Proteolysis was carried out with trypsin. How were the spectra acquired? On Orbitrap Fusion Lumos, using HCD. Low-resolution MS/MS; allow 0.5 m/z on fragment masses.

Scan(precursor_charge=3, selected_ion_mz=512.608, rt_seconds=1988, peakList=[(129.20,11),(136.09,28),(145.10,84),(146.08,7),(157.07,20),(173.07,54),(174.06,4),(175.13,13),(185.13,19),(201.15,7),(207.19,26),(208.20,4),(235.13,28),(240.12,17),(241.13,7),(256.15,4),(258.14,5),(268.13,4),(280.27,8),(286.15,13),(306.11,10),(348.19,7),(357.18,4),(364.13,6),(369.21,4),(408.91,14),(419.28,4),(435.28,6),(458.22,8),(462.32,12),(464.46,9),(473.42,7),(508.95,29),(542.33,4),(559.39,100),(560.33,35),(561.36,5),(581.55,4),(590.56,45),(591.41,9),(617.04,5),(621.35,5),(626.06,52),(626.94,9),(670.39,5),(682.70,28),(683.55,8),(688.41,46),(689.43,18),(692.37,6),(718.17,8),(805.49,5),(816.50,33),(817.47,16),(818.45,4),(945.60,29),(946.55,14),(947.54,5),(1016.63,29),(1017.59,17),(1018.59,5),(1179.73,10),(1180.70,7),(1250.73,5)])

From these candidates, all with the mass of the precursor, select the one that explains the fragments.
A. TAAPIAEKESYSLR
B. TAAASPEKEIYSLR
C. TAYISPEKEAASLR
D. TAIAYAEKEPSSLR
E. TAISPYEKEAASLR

TAIAYAEKEPSSLR, option D.

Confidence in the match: 99%
Explained peaks: immonium Y 136.09; a2 145.10; y1-H2O 157.07; b2 173.07; y1 175.13; a3 258.14; b3-H2O 268.13; y5(2+) 280.27; b3 286.15; y7(2+) 408.91; y4 462.32; y8-H2O(2+) 464.46; y8(2+) 473.42; y9(2+) 508.95; y5-NH3 542.33; y5 559.39; y5 13C 560.33; y10(2+) 590.56; y11-H2O(2+) 617.04; y11(2+) 626.06; y6-H2O 670.39; y12(2+) 682.70; y6 688.41; y6 13C 689.43; y13(2+) 718.17; y7 816.50; y7 13C 817.47; y8 945.60; y8 13C 946.55; y9 1016.63; y9 13C 1017.59; y10 1179.73; y10 13C 1180.70; y11 1250.73